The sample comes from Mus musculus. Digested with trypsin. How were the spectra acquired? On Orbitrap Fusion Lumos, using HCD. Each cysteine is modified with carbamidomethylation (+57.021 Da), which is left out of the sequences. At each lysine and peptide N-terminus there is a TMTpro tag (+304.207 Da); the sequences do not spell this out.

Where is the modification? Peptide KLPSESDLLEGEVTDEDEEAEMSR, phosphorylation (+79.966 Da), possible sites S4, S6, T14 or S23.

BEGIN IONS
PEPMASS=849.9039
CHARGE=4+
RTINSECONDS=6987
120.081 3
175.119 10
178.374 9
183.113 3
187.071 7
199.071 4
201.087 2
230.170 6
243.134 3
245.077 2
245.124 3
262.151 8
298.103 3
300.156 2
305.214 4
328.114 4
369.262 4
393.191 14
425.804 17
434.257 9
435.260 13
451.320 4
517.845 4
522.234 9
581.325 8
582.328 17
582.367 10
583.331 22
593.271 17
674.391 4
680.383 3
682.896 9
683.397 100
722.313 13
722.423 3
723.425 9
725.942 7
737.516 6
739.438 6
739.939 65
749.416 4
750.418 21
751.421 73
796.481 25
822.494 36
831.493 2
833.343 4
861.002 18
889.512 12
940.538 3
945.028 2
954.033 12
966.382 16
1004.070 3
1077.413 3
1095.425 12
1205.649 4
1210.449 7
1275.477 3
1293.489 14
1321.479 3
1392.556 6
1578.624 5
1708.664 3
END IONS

The site that agrees with b7++ at 683.397, b8++ at 739.939 and b9++ at 796.481 is T14 and not S6. Looking at y3 at 393.191, y5 at 593.271 and y8 at 966.382, the match is with T14, not with S23. Fits T14, not S4: b7++ at 683.397, b8++ at 739.939 and b9++ at 796.481. The modification is located at T14, i.e. KLPSESDLLEGEVT[Phospho]DEDEEAEMSR.

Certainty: 99%
Explained peaks: 175.119 y1, 187.071 EG internal, 201.087 EA internal, 243.134 LE internal, 245.077 DE internal, 245.124 y2-NH3, 262.151 y2, 300.156 LEG internal, 305.214 tag ion, 369.262 b1++, 393.191 y3, 425.804 b2++, 517.845 b4++, 522.234 y4, 582.367 b5++, 593.271 y5, 674.391 b7-H2O++, 683.397 b7++, 722.313 y6, 737.516 b1, 739.939 b8++, 796.481 b9++, 833.343 y7-H2O, 861.002 b10++, 889.512 b11++, 945.028 b12-H2O++, 954.033 b12++, 966.382 y8, 1077.413 y9-H2O, 1095.425 y9, 1210.449 y10, 1293.489 y11-H3PO4, 1392.556 y12-H3PO4, 1578.624 y14-H3PO4